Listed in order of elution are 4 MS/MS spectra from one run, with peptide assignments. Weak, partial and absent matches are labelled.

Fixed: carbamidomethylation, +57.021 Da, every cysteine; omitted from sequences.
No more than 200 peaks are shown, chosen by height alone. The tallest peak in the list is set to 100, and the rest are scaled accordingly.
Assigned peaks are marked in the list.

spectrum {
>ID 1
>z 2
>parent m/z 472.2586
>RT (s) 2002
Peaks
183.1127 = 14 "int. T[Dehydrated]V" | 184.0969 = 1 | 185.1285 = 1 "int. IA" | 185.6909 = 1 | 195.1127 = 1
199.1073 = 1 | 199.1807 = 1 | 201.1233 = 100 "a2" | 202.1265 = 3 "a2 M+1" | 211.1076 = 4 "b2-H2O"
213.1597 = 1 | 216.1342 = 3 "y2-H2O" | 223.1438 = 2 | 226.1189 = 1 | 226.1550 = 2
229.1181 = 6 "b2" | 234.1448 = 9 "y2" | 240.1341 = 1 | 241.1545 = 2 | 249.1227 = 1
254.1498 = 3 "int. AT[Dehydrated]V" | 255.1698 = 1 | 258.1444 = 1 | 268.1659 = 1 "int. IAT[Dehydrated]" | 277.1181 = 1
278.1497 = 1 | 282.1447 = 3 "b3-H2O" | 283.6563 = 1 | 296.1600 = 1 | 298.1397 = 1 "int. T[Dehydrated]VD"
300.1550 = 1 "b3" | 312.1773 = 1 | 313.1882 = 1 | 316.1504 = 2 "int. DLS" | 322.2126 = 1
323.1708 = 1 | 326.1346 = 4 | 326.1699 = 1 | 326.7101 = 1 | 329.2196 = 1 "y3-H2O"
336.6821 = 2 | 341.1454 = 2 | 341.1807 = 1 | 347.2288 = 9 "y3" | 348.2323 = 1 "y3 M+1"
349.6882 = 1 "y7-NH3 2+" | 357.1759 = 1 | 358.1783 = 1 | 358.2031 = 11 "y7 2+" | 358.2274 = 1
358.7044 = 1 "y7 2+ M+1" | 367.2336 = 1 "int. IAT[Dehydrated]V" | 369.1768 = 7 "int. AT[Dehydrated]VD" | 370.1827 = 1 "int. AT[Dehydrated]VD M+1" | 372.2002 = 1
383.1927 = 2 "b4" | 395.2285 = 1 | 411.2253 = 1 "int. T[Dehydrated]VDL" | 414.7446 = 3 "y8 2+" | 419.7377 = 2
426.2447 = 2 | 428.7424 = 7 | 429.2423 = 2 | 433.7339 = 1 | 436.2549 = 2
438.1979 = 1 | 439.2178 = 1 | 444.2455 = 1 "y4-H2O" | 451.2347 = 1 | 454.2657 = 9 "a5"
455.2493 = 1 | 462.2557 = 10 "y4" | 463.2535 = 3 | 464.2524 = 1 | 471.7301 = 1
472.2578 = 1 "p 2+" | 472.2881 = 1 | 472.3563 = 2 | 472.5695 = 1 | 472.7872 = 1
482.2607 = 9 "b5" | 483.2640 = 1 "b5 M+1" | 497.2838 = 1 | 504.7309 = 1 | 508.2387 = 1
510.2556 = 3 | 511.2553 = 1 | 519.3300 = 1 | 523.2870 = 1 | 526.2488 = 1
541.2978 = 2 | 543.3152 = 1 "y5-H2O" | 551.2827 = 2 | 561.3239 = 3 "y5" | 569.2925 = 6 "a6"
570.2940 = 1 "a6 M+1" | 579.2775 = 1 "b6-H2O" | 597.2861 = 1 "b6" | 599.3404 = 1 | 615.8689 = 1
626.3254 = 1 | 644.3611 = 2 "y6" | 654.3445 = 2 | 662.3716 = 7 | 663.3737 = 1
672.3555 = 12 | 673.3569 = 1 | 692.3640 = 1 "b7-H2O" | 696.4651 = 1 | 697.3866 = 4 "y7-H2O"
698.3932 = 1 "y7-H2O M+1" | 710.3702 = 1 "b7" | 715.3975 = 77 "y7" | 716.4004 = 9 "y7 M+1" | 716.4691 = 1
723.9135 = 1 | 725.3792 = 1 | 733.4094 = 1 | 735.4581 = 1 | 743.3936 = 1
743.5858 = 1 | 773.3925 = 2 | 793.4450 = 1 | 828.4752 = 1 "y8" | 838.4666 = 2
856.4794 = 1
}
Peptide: DIAT[Dehydrated]VDLSK
Assignment confidence: 30%
Also possible: none

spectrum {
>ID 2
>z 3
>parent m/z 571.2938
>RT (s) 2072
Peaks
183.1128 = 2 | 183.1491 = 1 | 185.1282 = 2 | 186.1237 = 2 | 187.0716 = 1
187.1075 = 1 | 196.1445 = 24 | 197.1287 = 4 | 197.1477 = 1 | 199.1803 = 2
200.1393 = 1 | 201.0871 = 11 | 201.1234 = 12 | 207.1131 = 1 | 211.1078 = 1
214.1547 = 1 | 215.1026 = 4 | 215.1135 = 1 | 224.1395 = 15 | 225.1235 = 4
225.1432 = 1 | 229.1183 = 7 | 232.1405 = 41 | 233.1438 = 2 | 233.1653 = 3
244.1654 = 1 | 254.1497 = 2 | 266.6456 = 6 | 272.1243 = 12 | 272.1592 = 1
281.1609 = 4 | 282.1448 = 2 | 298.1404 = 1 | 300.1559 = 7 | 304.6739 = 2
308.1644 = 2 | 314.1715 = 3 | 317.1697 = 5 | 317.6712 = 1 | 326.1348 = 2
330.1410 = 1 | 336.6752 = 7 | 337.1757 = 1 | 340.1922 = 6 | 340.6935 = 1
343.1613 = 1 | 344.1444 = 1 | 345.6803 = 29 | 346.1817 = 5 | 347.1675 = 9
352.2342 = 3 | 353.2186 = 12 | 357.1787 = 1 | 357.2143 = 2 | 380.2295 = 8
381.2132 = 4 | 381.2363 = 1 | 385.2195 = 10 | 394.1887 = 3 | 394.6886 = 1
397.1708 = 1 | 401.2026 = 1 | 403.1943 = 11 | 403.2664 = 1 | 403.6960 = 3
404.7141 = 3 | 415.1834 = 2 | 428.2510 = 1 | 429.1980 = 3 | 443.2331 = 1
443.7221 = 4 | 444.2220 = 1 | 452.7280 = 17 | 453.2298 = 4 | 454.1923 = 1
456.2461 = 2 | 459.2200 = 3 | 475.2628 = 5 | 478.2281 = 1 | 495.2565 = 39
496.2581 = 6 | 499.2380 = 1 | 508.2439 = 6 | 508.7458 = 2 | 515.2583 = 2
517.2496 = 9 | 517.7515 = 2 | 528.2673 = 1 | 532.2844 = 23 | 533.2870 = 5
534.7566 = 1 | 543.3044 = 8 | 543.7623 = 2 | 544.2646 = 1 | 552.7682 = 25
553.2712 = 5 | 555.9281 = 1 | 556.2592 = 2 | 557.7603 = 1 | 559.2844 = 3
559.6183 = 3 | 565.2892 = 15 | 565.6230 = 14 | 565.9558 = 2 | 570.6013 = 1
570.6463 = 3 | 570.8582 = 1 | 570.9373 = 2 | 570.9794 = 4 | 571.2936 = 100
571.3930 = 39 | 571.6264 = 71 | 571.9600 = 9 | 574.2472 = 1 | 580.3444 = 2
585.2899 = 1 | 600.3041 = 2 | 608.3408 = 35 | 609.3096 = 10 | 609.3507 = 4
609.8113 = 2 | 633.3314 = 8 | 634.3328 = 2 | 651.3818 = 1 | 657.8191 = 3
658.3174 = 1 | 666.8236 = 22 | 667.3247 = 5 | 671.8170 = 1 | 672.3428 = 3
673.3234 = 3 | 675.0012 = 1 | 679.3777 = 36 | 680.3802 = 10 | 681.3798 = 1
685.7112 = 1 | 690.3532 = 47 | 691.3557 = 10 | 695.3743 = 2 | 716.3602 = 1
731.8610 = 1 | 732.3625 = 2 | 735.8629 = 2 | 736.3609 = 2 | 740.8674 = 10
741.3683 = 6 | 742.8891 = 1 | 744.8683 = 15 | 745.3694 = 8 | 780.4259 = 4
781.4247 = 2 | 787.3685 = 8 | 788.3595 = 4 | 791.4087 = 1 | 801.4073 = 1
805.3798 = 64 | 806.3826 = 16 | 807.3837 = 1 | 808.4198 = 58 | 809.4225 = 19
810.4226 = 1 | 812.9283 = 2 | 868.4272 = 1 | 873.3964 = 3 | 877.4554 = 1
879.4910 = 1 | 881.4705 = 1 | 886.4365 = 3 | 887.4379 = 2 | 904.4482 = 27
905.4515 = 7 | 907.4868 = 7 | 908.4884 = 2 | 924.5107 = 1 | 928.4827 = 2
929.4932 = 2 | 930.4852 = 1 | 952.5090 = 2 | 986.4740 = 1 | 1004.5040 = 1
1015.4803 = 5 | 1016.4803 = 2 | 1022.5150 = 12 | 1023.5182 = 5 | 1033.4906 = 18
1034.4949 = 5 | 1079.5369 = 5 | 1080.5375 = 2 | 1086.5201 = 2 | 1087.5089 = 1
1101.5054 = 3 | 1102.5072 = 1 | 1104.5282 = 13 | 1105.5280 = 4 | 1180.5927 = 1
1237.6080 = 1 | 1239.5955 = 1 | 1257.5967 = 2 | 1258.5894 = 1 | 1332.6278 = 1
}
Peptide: none found

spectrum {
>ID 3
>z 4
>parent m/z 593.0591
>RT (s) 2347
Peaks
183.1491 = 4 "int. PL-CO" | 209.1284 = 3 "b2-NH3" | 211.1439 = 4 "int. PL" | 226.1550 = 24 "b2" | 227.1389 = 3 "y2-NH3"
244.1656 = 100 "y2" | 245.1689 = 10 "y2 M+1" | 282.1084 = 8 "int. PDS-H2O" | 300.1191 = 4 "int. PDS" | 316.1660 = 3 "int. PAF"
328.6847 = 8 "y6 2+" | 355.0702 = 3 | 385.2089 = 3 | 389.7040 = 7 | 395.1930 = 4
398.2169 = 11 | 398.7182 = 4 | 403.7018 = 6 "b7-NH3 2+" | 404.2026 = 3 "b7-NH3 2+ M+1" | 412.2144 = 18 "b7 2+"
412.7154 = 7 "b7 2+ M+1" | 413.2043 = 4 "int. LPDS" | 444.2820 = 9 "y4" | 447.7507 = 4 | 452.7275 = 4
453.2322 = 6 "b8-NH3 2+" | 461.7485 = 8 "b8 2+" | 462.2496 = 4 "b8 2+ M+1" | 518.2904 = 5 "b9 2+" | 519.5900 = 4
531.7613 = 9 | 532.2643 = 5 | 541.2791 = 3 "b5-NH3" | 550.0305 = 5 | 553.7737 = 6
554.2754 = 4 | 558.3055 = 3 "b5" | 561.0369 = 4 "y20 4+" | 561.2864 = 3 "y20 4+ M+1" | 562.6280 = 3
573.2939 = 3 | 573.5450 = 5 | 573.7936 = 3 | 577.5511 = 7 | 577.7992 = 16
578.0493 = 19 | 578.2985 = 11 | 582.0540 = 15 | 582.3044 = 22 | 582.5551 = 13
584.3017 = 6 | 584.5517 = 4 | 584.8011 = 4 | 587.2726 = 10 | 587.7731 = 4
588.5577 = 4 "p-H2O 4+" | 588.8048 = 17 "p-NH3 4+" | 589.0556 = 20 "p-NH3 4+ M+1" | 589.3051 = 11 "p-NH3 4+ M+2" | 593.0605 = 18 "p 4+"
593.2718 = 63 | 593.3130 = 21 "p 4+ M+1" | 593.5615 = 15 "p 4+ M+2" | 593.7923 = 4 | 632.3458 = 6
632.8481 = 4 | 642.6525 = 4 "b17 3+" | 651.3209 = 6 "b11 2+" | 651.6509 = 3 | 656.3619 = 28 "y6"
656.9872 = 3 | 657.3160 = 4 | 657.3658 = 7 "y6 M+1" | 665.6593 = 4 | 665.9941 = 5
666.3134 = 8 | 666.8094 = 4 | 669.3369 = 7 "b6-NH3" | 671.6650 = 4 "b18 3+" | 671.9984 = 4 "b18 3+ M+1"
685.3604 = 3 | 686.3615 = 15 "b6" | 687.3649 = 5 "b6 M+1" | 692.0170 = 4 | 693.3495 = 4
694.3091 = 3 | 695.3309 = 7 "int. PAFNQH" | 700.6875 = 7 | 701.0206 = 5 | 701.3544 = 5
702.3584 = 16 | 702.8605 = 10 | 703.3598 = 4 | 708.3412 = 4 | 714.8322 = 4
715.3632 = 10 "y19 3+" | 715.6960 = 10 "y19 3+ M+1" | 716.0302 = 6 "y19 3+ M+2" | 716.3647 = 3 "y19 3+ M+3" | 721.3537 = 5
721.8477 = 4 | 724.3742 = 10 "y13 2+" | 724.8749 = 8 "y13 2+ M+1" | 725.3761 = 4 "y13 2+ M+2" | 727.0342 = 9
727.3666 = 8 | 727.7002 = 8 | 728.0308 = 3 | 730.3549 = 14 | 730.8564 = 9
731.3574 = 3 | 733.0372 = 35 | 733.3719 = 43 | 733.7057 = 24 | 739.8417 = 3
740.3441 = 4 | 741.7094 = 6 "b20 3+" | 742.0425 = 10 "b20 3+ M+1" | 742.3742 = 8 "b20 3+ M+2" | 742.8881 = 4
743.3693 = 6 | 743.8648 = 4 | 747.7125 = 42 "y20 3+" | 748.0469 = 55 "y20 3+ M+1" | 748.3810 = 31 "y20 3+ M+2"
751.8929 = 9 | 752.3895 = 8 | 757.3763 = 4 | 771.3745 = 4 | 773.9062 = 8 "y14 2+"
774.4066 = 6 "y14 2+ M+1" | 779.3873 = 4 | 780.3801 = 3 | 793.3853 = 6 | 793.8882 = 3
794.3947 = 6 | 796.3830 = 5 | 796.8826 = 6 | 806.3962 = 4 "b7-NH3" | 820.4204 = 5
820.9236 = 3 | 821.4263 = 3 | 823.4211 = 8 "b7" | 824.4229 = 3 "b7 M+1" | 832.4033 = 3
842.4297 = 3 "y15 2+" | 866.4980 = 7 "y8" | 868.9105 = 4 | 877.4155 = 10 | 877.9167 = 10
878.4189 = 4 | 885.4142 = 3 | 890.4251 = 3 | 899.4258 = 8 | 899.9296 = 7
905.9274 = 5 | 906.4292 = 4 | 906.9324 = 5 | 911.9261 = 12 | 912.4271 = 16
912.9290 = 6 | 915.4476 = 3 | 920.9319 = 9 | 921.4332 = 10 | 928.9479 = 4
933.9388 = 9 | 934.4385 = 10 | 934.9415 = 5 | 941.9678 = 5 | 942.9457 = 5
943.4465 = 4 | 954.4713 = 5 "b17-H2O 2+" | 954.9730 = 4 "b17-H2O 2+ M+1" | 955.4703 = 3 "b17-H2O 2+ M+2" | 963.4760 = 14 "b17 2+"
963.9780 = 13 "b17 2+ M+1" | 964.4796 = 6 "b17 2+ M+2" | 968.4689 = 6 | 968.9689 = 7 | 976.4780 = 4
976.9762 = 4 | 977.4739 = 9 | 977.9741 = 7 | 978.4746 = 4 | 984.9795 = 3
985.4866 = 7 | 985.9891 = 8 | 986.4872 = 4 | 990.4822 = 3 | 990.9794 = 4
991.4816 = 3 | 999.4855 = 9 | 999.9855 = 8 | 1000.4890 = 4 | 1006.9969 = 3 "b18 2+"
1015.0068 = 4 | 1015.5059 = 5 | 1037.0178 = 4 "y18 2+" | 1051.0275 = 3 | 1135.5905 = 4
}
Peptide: KPAFNQHVLLDTTPLPDSIPK + a calcium ion in place of two protons (+37.947 Da) (site open)
Assignment confidence: 90%
Also possible: none

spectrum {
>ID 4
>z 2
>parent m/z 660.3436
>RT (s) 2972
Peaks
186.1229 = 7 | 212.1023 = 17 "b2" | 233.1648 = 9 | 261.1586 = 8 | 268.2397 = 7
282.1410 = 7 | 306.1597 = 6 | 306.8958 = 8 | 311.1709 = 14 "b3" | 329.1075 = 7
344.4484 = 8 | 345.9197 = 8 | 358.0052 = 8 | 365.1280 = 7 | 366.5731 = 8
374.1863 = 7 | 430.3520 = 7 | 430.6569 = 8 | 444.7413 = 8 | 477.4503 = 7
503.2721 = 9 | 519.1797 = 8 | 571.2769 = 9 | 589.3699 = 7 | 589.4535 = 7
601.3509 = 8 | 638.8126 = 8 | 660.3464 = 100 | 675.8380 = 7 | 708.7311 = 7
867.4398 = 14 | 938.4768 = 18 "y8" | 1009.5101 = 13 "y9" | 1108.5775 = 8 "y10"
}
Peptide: PNVAAAITEMFR
Assignment confidence: 80%
Also possible: none

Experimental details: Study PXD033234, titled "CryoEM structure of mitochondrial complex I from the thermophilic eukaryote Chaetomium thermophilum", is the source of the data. Species: Thermochaetoides thermophila. Sample conditions: material: purified mitochondrial complex I. Proteins were digested with trypsin. Note that the data were acquired on Orbitrap Fusion Lumos with HCD fragmentation.